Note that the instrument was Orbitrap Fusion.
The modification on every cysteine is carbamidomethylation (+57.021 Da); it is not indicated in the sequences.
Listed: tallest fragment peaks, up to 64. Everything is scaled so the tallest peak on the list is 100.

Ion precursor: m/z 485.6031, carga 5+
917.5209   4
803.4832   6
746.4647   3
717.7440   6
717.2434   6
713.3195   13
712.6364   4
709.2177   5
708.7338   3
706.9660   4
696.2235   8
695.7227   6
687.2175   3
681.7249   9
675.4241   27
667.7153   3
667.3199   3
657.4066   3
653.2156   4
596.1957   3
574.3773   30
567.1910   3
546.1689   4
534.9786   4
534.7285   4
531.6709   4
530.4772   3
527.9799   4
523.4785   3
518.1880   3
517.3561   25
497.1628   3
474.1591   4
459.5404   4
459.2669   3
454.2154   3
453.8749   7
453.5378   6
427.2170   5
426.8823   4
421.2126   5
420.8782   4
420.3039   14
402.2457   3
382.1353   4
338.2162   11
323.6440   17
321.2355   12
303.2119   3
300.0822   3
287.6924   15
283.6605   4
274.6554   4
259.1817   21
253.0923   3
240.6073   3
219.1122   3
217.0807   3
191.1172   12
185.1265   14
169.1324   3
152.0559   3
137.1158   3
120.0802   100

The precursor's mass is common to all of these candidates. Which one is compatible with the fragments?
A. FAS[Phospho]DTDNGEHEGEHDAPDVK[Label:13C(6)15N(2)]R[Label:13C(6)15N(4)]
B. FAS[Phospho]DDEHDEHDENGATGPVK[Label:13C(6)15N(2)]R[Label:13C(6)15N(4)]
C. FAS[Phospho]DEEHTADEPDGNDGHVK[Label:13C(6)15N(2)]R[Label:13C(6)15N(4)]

The answer is B. Tally of matched b and y ions: 4 for A, 15 for B and 4 for C.

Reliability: 0.99
Labelled peaks: imm F 120.08; y1+ 185.13; a2+ 191.12; b2+ 219.11; int HD 253.09; y4++ 259.18; y5++ 287.69; y2+ 321.24; y6++ 338.22; int DEH 382.14; y8++ 402.25; y3+ 420.30; y9++ 459.27; int DDEH 497.16; y4+ 517.36; b5-H3PO4+ 518.19; y5+ 574.38; y6+ 675.42; y7+ 746.46; y8+ 803.48; y9+ 917.52